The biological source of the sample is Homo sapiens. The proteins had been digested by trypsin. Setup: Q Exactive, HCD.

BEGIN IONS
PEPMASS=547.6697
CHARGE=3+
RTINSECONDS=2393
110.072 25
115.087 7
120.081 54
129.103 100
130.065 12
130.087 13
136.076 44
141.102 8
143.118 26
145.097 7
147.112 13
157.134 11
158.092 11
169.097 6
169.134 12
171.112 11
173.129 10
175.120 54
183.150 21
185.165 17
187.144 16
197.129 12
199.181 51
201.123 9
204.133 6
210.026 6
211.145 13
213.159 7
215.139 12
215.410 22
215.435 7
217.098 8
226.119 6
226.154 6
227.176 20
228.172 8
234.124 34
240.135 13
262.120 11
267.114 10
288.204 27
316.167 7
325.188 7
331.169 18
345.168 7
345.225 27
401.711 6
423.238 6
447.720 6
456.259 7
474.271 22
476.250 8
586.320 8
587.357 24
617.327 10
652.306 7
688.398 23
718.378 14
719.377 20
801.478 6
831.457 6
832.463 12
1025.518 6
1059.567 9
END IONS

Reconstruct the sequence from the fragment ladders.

The precursor ion (m/z 547.6697, charge 3+) has a neutral mass of 1639.987 Da.

y-ion series, C-terminus onward, starting at 19.018 (water plus a proton):
y1 175.120: +156.102 = R
y2 288.204: +113.084 = L/I
y3 345.225: +57.021 = G
y4 474.271: +129.046 = E
y5 587.357: +113.086 = L/I
y6 688.398: +101.041 = T
y7 801.478: +113.080 = L/I
y9 1059.567: +258.089 = a gap consistent with E + E
What is left from the last y ion to MH+: 581.43 = unidentified residues

Together the steps give (581.43 Da)(258.089 Da)LTLEGLR, with each open stretch written as its mass. Each L may be isoleucine.

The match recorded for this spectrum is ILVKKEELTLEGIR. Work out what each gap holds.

- ILVKK: calculated 581.426, observed 581.43
- EE: calculated 258.085, observed 258.089
The whole peptide comes to 1639.987 Da, against 1639.987 measured.

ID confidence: secure, 99%
Peak assignments: 175.120 -> y(1); 288.204 -> y(2); 345.225 -> y(3); 474.271 -> y(4); 587.357 -> y(5); 688.398 -> y(6); 801.478 -> y(7); 1059.567 -> y(9); 227.176 -> b(2); 158.092 -> y(1)-NH3; 456.259 -> y(4)-H2O; 199.181 -> a(2)